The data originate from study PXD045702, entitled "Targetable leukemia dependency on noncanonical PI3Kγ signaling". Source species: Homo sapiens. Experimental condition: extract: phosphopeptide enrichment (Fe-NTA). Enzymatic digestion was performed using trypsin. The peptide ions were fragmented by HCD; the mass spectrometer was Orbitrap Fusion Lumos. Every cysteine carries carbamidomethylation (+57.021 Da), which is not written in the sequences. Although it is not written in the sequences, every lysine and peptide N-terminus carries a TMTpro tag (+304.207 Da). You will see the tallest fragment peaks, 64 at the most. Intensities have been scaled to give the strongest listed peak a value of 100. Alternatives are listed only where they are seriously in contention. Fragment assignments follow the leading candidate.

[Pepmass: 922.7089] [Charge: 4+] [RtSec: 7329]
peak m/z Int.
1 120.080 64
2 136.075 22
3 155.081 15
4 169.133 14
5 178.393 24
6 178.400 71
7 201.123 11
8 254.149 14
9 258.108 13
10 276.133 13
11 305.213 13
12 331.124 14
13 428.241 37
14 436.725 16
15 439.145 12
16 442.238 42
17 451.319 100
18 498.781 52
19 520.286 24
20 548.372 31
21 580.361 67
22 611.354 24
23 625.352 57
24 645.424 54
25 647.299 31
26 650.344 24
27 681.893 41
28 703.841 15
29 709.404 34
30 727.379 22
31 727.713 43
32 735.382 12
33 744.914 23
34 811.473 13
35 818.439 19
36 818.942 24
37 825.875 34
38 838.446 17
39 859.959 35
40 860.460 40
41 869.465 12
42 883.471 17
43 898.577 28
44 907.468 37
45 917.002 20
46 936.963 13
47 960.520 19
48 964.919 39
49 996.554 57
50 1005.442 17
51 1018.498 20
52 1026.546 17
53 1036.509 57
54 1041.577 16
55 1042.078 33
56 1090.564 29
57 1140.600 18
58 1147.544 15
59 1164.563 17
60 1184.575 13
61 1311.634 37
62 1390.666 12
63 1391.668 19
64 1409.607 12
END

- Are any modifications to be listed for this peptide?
  Yes, report phosphorylation on S3 and phosphorylation on S23.

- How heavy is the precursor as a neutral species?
  Evaluating 4 × (m/z − 1.00728) gives 3686.806 Da.

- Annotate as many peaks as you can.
  120.080 is imm F; 155.081 is internal PG; 201.123 is internal LS; 254.149 is internal PGV; 258.108 is internal QE; 276.133 is internal FQ; 305.213 is cleaved tag; 331.124 is internal SNE; 442.238 is b5^2+; 451.319 is y1; 498.781 is b6^2+; 580.361 is y2; 625.352 is b9^2+; 681.893 is b10^2+; 709.404 is y3; 744.914 is b12-18^2+; 818.439 is b13^2+; 818.942 is b13^2+ iso1; 838.446 is y4; 859.959 is b14-18^2+; 860.460 is b14-17^2+; 883.471 is b5; 898.577 is b6-98; 907.468 is y5-98; 917.002 is b15-17^2+; 996.554 is b6; 1005.442 is y5; 1036.509 is y6-98; 1041.577 is b18-98^2+; 1042.078 is b18-98^2+ iso1; 1090.564 is b18^2+; 1164.563 is y7-98; 1311.634 is y8-98; 1409.607 is y8

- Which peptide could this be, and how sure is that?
  RAS(ph)AILPGVLGSETLSNEVFQES(ph)EEEK - confident, 99%